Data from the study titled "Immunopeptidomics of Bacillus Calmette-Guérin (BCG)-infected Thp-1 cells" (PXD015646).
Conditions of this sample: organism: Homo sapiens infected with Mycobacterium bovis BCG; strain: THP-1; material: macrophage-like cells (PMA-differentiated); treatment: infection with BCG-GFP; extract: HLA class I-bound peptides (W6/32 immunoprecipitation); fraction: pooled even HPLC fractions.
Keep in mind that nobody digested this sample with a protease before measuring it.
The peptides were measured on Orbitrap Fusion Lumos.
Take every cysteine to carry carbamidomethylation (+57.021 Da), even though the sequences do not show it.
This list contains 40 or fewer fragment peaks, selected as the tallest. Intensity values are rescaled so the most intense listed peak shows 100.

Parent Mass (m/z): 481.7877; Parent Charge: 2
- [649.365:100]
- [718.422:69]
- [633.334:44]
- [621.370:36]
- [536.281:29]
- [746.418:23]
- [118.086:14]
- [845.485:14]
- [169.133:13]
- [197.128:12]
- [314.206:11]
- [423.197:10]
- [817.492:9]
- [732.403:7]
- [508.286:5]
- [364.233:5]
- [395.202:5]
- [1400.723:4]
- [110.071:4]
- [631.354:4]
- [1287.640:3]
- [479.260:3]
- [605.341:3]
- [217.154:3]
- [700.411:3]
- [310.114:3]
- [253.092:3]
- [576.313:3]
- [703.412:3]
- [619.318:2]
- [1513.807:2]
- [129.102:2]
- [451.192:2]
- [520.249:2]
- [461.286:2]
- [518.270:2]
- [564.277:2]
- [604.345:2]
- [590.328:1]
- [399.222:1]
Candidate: LLHDGIPVV [near certain, 99%]
Calculated monoisotopic mass: 961.5597 Da
Share of listed intensity explained: 80%
Cleavages seen: 6 of 8
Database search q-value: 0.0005
Precursor neutral mass: 961.561 Da
Order not fixed by the main ion series: L1-H3
Ions assigned: 649.37 = b6; 718.42 = a7; 621.37 = a6; 536.28 = b5; 746.42 = b7; 118.09 = y1; 845.49 = b8; 169.13 = int(PV-28); 197.13 = int(PV); 314.21 = y3; 423.20 = int(LHDG); 817.49 = a8; 508.29 = a5; 364.23 = b3; 110.07 = imm H; 631.35 = b6-18; 479.26 = b4; 217.15 = y2; 310.11 = int(HDG); 253.09 = int(HD); 518.27 = b5-18